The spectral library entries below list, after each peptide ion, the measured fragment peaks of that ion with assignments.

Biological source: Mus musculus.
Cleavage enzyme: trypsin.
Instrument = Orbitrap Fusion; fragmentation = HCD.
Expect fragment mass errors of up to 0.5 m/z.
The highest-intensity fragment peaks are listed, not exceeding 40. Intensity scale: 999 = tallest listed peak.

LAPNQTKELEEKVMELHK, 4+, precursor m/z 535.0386
129.13 225 y1-H2O+
130.10 101
136.11 340
147.16 121 y1+
157.10 412 a2+
185.09 256 b2+
212.14 111
234.12 109
281.09 111
284.10 70 y2+
298.99 164
340.24 59
397.14 119 y3+
414.99 112
443.13 51
483.18 51
484.70 208
489.22 396 b9-H2O++
490.00 62
510.25 114
529.45 144
575.78 116
580.16 111
619.69 118
646.14 286
651.90 999 y16+++
652.65 266
657.31 209 y5+
675.39 223 y17+++
702.42 58
752.08 93
756.36 80 y6+
757.34 78
761.73 93
784.49 55
807.67 49 y13++
835.40 71
871.69 68 y14++
928.65 80 y15++
934.55 48
Match confidence: 99%

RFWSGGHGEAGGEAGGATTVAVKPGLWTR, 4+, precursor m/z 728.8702
129.05 660 a1+
173.11 190
201.10 199
217.13 174
244.05 172
400.98 253
414.81 451 b7++
429.23 183 y7++
443.11 302 b8++
493.90 212
507.80 999 b9++
543.15 429 b10++
543.79 341
571.83 286 b11++
584.84 288
590.45 447
600.48 369 b12++
664.67 473 b13++ or y12++
691.24 500 b6+
700.41 233 b14++ or y13++
757.36 841 y15++ or b16++
792.97 912 b17++ or y16++
796.29 258
834.43 370 b18-H2O++
857.49 525 y7+ or y17++
858.48 246
884.95 667
885.97 451
893.89 263 b19++
914.35 374 y19++
915.17 311
929.49 261
950.09 429 y20++
956.44 422 y8+
979.00 472 b21++
1014.45 187 b9+ or y21++
1027.53 629 y9+
1028.58 412
1042.91 187 y22++
1043.56 187
Match confidence: 99%

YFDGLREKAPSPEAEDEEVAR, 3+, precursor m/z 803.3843
136.05 348 imm Y
185.14 128
227.10 178
283.14 319 a2+
311.18 132 b2+
446.32 206
532.00 135
540.91 205 b9++
572.96 999 y10++
573.89 123
603.34 179 y5+
633.07 278 b11++
661.95 291 y18+++
665.07 290 y12++
700.55 229 y13++
718.31 229 y6+
746.03 170 b13++
771.64 120
797.60 373 p-H2O+++
798.22 228
830.40 135 y7-NH3+
847.35 206 y7+
918.35 389 y8+
919.38 299
954.43 128 y17-H2O++
992.55 131
1009.41 138 b8+
1047.41 153 y9+
1049.67 363 y19++
1050.57 157
1080.50 394 b9+
1081.53 373
1123.51 130 y20++
1144.48 482 y10+
1145.49 482
1231.48 143 y11+
1264.53 136 b11+
1265.58 182
1328.52 126 y12+
1329.46 128 y12+ 13C
Match confidence: 99%